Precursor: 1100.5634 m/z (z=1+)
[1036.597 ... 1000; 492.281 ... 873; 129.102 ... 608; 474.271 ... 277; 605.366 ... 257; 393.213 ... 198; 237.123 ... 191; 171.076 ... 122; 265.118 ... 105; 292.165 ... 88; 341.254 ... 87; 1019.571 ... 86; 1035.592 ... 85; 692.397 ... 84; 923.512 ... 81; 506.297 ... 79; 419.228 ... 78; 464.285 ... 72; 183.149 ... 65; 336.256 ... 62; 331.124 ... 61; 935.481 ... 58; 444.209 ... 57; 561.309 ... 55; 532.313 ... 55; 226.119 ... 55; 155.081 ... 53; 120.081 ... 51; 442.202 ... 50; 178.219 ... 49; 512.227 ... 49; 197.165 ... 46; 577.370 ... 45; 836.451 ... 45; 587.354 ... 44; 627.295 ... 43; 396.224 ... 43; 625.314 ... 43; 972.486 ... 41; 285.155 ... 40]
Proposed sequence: TYKVISNEF (confidence 0.99)
Modified residues: none; Calculated mass: 1099.5550 Da; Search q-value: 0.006; Protein: Ubiquitin-protein ligase E3A (UBE3A, Q05086); Species: Homo sapiens; Order not shown by the fragments: T1-Y2, N7-E8
Fragment matches: 120.081 [immonium F], 237.123 [a2], 265.118 [b2], 331.124 [int SNE], 341.254 [int KVI], 393.213 [b3], 444.209 [int ISNE], 464.285 [a4], 474.271 [b4-H2O], 492.281 [b4], 577.370 [a5], 587.354 [b5-H2O], 605.366 [b5], 692.397 [b6], 836.451 [y7], 935.481 [b8]

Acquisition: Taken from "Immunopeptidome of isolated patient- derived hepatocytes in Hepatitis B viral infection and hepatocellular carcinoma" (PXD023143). The origin of the sample is Homo sapiens. Recorded for this sample: extract: HLA-I bound peptides (immunoprecipitation). The peptides were analyzed without enzymatic digestion. Instrument: Orbitrap Fusion Lumos; fragmentation: HCD.